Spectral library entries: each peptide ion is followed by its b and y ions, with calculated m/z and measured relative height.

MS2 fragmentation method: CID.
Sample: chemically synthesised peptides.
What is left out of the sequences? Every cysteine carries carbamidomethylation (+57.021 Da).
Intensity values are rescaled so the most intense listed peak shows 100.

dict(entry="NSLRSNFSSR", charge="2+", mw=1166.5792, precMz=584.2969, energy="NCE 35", peak_list=[(175.1190,17,"y1+"),(202.0822,11,"b2+"),(262.1510,11,"y2+"),(315.1663,11,"b3+"),(349.1830,17,"y3+"),(427.2174,11,"y7++"),(471.2674,33,"b4+"),(483.7594,28,"y8++"),(496.2514,44,"y4+"),(497.2411,11,"b9++"),(527.2755,11,"y9++"),(558.2994,28,"b5+"),(610.2944,22,"y5+"),(672.3423,22,"b6+"),(697.3264,100,"y6+"),(819.4108,39,"b7+"),(906.4428,33,"b8+"),(966.5115,6,"y8+"),(993.4749,44,"b9+")])

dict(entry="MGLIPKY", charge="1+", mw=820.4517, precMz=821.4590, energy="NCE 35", peak_list=[(302.1533,5,"b3+"),(310.1761,5,"y2+"),(407.2289,100,"y3+"),(415.2374,2,"b4+"),(512.2901,2,"b5+"),(520.3130,4,"y4+"),(633.3970,1,"y5+"),(640.3851,7,"b6+"),(690.4185,1,"y6+")])

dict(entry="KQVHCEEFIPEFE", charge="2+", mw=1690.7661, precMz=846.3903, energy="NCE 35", peak_list=[(295.1288,6,"y2+"),(493.2881,1,"b4+"),(521.2242,52,"y4+"),(586.2819,4,"b9++"),(634.3083,5,"y5+"),(699.3295,6,"b11++"),(772.8638,25,"b12++"),(781.3767,1,"y6+"),(782.3614,3,"b6+"),(911.4040,3,"b7+"),(1058.4724,5,"b8+"),(1171.5564,100,"b9+"),(1336.5514,1,"y10+"),(1397.6519,2,"b11+")])